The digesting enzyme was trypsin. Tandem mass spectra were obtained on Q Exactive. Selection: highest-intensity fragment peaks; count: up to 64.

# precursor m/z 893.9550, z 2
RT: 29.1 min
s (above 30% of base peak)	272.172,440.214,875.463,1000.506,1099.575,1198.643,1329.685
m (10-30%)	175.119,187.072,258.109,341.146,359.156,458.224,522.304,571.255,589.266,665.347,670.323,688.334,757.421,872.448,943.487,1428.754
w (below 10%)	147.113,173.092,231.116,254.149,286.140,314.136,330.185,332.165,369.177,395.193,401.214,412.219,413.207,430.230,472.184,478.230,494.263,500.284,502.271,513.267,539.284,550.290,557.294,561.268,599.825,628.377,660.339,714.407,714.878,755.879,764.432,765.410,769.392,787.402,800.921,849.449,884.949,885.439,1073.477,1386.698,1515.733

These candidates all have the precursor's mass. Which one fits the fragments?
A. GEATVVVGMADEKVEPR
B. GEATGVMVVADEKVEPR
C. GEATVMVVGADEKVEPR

Which one? C, GEATVMVVGADEKVEPR.

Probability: 99%
Marked peaks:
- 175.119: y1
- 272.172: y2
- 401.214: y3
- 500.284: y4
- 628.377: y5
- 757.421: y6
- 872.448: y7
- 943.487: y8
- 1000.506: y9
- 1099.575: y10
- 550.290: y10(2+)
- 1198.643: y11
- 599.825: y11(2+)
- 1329.685: y12
- 665.347: y12(2+)
- 1428.754: y13
- 714.878: y13(2+)
- 765.410: y14(2+)
- 800.921: y15(2+)
- 187.072: b2
- 258.109: b3
- 359.156: b4
- 458.224: b5
- 589.266: b6
- 688.334: b7
- 787.402: b8
- 1386.698: b14
- 1515.733: b15
- 341.146: b4-H2O
- 440.214: b5-H2O
- 571.255: b6-H2O
- 670.323: b7-H2O
- 769.392: b8-H2O
- 430.230: a5
- 561.268: a6
- 660.339: a7
- 884.949: prec-H2O(2+)
- 885.439: prec-NH3(2+)
- 173.092: internal AT
- 231.116: internal VM
- 330.185: internal VMV
- 332.165: internal TVM